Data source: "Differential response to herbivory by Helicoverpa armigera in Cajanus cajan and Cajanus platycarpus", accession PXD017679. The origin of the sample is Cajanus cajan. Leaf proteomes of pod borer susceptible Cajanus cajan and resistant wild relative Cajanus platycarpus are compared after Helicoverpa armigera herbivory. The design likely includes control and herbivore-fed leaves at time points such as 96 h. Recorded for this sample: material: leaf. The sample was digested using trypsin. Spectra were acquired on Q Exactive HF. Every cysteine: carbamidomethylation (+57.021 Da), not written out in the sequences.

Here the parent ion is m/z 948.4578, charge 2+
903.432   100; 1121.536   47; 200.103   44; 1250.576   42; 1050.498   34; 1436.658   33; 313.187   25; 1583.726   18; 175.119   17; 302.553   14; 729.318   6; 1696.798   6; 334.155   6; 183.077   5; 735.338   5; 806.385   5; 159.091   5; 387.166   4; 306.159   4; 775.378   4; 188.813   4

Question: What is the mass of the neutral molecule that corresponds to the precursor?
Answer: 1894.901 Da [(m/z − 1.00728) × 2].

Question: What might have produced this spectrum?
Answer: AQLFWEAFPAGSGPFDR
Estimated probability: 0.99
Close rivals: none

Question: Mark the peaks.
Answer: y9+ = 903.432, y11+ = 1121.536, b2+ = 200.103, y12+ = 1250.576, y10+ = 1050.498, y13+ = 1436.658, b3+ = 313.187, y14+ = 1583.726, y1+ = 175.119, y15+ = 1696.798, internal-FW = 334.155, b2-NH3+ = 183.077, y7+ = 735.338, y8+ = 806.385, imm W = 159.091, internal-WEA = 387.166, internal-FW-CO = 306.159, b6+ = 775.378

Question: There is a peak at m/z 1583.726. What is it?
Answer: The ion at m/z 1583.726 is y14+, corresponding to the last 14 residues (FWEAFPAGSGPFDR), charge 1+.

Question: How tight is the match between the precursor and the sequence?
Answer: theoretical_mz=948.4574; error=+0.4 ppm.

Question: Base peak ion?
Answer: The identity of the m/z 903.432 peak is y9+: the last 9 residues (PAGSGPFDR), charge 1+.